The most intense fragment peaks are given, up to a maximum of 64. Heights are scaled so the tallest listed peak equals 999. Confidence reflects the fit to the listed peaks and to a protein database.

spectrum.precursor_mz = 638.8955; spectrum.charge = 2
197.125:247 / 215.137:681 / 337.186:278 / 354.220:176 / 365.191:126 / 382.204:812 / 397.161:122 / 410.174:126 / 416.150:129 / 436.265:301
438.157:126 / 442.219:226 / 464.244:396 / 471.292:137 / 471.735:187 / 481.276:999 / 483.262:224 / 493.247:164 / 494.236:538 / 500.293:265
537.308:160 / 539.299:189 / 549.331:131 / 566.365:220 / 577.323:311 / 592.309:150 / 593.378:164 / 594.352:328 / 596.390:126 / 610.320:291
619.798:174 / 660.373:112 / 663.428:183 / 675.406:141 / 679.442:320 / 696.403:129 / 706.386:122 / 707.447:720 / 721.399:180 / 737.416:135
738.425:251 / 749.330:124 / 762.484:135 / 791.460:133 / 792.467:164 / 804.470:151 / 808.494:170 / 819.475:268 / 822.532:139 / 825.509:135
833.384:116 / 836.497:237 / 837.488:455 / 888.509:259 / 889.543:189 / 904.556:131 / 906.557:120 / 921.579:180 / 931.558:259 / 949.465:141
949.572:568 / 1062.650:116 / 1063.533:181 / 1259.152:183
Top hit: ILEPGLNVLIPV
Conf.: 80%
Alternative assignments: something else - 20%
Observed mass: 1275.776 Da
Interpreted peaks:
| m/z | ion |
|---|---|
| 215.137 | y2 |
| 737.416 | b7 |
| 808.494 | a8 |
| 819.475 | b8-NH3 |
| 836.497 | b8 |
| 904.556 | y9-NH3 |
| 921.579 | y9 |
| 931.558 | b9-H2O |
| 949.572 | b9 |
| 1062.650 | b10 |

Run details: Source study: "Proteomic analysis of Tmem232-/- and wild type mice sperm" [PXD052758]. The sample is from Mus musculus. Sample conditions: material: sperm from caudal epididymis; time: 8 weeks old; multiplexed genotypes: Tmem232 knockout and wild type. The digesting enzyme was trypsin. Instrument of acquisition: timsTOF Pro. Peaks come from MaxQuant's processed lists, in which most multiply charged fragments are given as 1+.